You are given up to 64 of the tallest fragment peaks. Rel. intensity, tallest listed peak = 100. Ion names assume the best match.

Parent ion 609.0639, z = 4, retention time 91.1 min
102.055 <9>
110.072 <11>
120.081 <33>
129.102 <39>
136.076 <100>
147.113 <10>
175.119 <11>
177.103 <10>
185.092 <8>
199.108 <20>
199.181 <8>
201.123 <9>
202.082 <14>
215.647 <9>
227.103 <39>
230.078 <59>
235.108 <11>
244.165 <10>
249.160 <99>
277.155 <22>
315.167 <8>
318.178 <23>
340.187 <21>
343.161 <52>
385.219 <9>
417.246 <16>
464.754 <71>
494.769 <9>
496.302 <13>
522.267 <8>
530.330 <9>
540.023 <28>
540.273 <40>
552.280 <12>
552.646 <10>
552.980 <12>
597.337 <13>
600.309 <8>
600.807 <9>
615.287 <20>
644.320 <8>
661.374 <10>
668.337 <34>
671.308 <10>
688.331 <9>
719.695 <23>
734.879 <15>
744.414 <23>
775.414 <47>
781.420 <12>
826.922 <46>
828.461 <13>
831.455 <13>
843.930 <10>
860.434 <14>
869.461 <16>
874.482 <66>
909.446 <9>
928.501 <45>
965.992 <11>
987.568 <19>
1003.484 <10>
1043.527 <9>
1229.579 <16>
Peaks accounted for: 175.119: y1; 496.302: y4; 744.414: y6; 831.455: y7; 928.501: y8; 464.754: y8^2+; 1043.527: y9; 522.267: y9^2+; 843.930: y15^2+; 909.446: y16^2+; 965.992: y17^2+; 644.320: y17^3+; 719.695: y19^3+; 540.023: y19^4+; 277.155: b2; 734.879: y13-H2O^2+; 249.160: a2; 340.187: int(LPE); 671.308: int(PELMAE); 102.055: immonium E; 110.072: immonium H; 120.081: immonium F; 136.076: immonium Y; 540.273: y19^4+ M+1
Proposed peptide: YLPELMAEKDSLDPSFTHALR
Est. probability: 90%
PTMs: none
Chemical formula: C109H169N27O34S
Monoisotopic mass: 2432.2046 Da
Explained intensity: 46%
Bond coverage: 10 of 20
Source protein: KH domain-containing, RNA-binding, signal transduction-associated protein 3 (Khdrbs3, Q9R226)
Organism: Mus musculus
Probable co-eluting peptide: NDIVNMLVGNK/2 at m/z 608.82, with 147.113: y1; 230.078: b2; 318.178: y3; 343.161: b3; 417.246: y4; 530.330: y5; 661.374: y6; 775.414: y7; 874.482: y8; 987.568: y9

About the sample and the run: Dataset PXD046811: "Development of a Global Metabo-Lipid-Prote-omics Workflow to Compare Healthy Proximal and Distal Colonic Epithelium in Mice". Sample origin: Mus musculus. Experimental condition: genotype: wild type; health: healthy. Proteins were subjected to digestion with trypsin. For these measurements the instrument was Q Exactive HF-X and fragmentation was done by HCD.